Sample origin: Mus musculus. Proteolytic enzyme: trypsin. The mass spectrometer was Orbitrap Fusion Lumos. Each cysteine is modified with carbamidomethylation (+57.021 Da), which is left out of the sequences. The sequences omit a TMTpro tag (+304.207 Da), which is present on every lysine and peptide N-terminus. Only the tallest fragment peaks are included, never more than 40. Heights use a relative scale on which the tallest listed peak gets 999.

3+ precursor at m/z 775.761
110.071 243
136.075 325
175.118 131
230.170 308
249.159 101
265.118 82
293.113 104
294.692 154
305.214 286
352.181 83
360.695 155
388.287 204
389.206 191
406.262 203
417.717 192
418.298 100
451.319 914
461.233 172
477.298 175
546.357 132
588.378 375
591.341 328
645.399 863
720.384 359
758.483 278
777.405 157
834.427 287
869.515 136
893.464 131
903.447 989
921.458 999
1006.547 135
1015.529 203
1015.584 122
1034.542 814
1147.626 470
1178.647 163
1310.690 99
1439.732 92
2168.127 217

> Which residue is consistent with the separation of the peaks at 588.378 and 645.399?
A residue mass of 57.021, that of glycine (G), matches the observed gap of 57.021.

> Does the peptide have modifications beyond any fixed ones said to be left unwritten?
No, there is none to report.

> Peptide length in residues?
It has 16 residues.

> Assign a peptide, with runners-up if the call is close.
{"TANEGGSLLYEQLGHK": 0.99}

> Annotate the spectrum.
y1 = 451.319, y2 = 588.378, y2^2 = 294.692, y3 = 645.399, y4 = 758.483, y6 = 1015.584, y7 = 1178.647, b1 = 406.262, b2 = 477.298, b3 = 591.341, b4 = 720.384, b5 = 777.405, b6 = 834.427, b7 = 921.458, b8 = 1034.542, b9 = 1147.626, b10 = 1310.690, b11 = 1439.732, y5-17 = 869.515, b7-18 = 903.447, a7 = 893.464, a8 = 1006.547, int(YE-28) = 265.118, int(YE) = 293.113, H immonium = 110.071, Y immonium = 136.075, tag ion = 305.214